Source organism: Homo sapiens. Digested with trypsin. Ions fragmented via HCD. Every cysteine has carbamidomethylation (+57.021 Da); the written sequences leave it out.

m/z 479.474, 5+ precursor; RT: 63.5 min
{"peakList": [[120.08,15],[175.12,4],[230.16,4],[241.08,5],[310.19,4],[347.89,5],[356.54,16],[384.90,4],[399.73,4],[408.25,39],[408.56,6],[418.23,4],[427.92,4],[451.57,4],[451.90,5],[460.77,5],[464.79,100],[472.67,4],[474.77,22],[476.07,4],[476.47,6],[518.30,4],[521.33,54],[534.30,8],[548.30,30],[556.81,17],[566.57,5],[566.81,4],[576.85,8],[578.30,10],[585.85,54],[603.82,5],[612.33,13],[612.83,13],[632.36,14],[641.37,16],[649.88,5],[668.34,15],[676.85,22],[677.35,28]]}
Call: LNHNVKELFQELLNLEKRR
Assignment confidence: confident, 99%
Formula: C106H177N33O30 | Calculated mass: 2392.3339 Da | Backbone bonds with an ion: 10 of 18 | Protein: GTP-binding protein Di-Ras2 (DIRAS2, Q96HU8) | Residues: 154-172 | Protein's organism: Homo sapiens | Order taken from the database: L1-V5, K6-E7, N14-E16, K17-R18
Peak labels:
464.79: y7++
585.85: y9++
521.33: y8++
408.25: y6++
548.30: b9++
677.35: b11++ M+1
474.77: b8++
676.85: b11++
641.37: y10-NH3++
120.08: immonium F
668.34: b11-NH3++
612.83: b10++ M+1
612.33: b10++
578.30: b5
576.85: y9-H2O++
408.56: b10+++
649.88: y10++
347.89: y8+++
603.82: b10-NH3++
451.90: b11+++ M+1
476.07: p-NH3^5
518.30: int KELF
230.16: y3++
399.73: y6-NH3++
418.23: b7++
175.12: y1
310.19: y7+++
451.57: b11+++